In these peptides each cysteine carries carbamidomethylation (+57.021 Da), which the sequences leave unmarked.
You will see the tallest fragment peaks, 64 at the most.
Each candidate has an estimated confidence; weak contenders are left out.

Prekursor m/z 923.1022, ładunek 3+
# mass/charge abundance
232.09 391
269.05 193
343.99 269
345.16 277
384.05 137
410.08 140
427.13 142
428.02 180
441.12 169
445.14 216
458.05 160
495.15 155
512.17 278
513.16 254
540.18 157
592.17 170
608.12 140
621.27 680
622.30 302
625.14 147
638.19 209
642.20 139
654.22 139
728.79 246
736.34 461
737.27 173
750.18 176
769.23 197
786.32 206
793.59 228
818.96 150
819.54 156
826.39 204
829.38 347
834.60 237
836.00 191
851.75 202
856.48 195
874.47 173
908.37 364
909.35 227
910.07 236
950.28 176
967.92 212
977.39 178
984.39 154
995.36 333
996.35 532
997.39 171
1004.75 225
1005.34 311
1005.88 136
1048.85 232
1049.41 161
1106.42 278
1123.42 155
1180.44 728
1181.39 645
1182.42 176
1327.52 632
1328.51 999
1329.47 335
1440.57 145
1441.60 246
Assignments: 232.09 (y2) | 345.16 (y3) | 621.27 (y5) | 736.34 (y6) | 908.37 (y8) | 995.36 (y9) | 1123.42 (y10) | 1180.44 (y11) | 1005.34 (y19 2+) | 1048.85 (y20 2+) | 343.99 (b4) | 445.14 (b5) | 977.39 (y9-H2O) | 1106.42 (y10-NH3) | 427.13 (b5-H2O) | 428.02 (b5-NH3) | 540.18 (b6-H2O) | 654.22 (b7-H2O) | 1327.52 (y12 or b14) | 1440.57 (b15 or y13) | 622.30 (y5 isotope) | 737.27 (y6 isotope) | 909.35 (y8 isotope) | 1181.39 (y11 isotope)
Sequence: GGNDTLNSGPGNDKIFGQSGDDYLIGR [secure]
Modified residues: none | Monoisotopic mass: 2766.2845 Da | Precursor error: +0.1 ppm | Matched intensity: 46% | Backbone bonds with an ion: 12 of 26 | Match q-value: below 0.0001 | Organism: Trichodesmium erythraeum | Measured neutral mass: 2766.285 Da

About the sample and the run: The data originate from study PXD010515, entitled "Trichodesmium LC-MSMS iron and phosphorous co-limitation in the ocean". The sample was sourced from Trichodesmium erythraeum IMS101. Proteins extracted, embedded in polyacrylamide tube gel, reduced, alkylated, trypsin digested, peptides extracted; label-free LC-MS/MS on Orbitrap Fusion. Digestion protease: trypsin. The spectra were recorded on Orbitrap Fusion. Fragment m/z values are accurate only to about 0.5.